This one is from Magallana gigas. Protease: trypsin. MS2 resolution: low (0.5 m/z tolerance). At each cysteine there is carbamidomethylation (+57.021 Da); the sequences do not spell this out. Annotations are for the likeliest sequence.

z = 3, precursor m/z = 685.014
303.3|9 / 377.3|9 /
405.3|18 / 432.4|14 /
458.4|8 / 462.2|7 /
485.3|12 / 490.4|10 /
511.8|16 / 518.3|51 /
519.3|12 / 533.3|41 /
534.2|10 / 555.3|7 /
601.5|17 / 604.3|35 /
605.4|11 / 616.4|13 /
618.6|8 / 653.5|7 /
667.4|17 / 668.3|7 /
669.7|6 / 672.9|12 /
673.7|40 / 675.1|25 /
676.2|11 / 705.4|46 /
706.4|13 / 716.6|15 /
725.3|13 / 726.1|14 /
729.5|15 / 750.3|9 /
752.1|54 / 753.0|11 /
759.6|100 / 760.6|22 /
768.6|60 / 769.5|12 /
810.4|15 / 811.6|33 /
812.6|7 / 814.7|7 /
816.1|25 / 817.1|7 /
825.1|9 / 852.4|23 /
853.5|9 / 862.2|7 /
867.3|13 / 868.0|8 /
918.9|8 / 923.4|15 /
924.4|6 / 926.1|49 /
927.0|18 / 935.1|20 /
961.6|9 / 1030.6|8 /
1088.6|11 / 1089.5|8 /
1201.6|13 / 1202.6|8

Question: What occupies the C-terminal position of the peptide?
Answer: Residue: arginine (R).

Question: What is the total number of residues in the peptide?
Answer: It has 19 residues.

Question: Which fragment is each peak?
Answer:
- 303.3: y2
- 432.4: y3
- 533.3: y4
- 604.3: y5
- 705.4: y6
- 852.4: y7
- 768.6: y14^2+
- 825.1: y15^2+
- 935.1: y17^2+
- 405.3: b4
- 518.3: b5
- 1088.6: b11
- 1201.6: b12
- 601.5: b12^2+
- 675.1: b13^2+
- 725.3: b14^2+
- 811.6: b16^2+
- 759.6: y14-H2O^2+
- 816.1: y15-H2O^2+
- 926.1: y17-H2O^2+
- 961.6: y18-H2O^2+
- 716.6: b14-H2O^2+
- 752.1: b15-H2O^2+
- 490.4: a5
- 519.3: b5 isotope
- 534.2: y4 isotope
- 605.4: y5 isotope
- 706.4: y6 isotope
- 853.5: y7 isotope
- 1089.5: b11 isotope
- 1202.6: b12 isotope

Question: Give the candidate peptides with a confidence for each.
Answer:
1) IAGYIPEGATDLFTATEQR (confidence 0.99)

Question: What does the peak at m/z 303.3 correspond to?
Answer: It is y2 at m/z 303.3: the last 2 residues (QR), charge 1+.

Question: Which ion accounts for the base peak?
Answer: The peak at m/z 759.6 comes from y14-H2O^2+, that is, the last 14 residues (PEGATDLFTATEQR), charge 2+ after loss of water.

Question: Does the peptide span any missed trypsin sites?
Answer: No site was missed.